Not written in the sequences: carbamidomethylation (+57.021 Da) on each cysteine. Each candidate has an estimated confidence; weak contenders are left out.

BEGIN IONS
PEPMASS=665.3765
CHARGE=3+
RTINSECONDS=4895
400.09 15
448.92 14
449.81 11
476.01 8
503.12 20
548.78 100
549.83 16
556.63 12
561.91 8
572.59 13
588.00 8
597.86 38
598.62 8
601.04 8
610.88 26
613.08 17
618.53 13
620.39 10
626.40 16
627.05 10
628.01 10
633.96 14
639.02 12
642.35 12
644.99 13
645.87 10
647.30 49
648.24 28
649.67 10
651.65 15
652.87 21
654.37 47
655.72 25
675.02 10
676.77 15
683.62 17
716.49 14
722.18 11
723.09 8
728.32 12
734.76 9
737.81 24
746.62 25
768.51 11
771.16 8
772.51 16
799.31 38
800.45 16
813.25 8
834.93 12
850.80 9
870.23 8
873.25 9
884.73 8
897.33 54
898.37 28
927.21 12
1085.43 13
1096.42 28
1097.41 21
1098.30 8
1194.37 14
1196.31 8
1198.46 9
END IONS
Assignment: no peptide assigned

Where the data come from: The digest was prepared with trypsin. The peptide ions were fragmented by CID. Expect fragment mass errors of up to 0.5 m/z.